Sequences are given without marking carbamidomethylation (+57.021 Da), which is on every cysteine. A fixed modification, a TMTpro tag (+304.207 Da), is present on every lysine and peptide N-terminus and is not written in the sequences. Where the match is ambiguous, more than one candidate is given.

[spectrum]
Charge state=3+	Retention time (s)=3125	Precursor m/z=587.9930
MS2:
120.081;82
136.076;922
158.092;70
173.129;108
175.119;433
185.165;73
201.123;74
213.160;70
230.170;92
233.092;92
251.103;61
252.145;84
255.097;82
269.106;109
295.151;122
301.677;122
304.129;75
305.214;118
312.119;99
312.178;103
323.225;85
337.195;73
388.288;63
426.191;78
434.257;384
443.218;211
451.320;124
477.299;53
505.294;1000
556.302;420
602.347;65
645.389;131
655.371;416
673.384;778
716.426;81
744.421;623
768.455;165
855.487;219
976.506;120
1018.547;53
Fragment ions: 136.076 imm Y, 158.092 y1-NH3, 173.129 internal SL-CO, 175.119 y1, 185.165 internal LV-CO, 201.123 internal SL, 213.160 internal LV, 233.092 internal YS-H2O, 251.103 internal YS, 269.106 internal MH, 295.151 y2-NH3, 305.214 intact tag, 312.178 y2, 426.191 y3-NH3, 434.257 b1, 443.218 y3, 477.299 a2, 505.294 b2, 556.302 y4, 602.347 b3, 645.389 a4, 655.371 y5, 673.384 b4, 716.426 a5, 744.421 b5, 768.455 y6, 855.487 y7, 976.506 b7-H2O, 1018.547 y8
Putative IDs:
1. EAPAAYSLVIMHR: 99%
Theoretical neutral mass: 1760.9568 Da
Backbone bonds with an ion: 12 of 12
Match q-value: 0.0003
Protein match: Amidophosphoribosyltransferase (Ppat, P35433)
Location: 179-191

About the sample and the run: Organism of origin: Rattus norvegicus. Sample conditions: material: whole brain. Protein digestion was performed with trypsin. These are HCD spectra acquired on Orbitrap Fusion.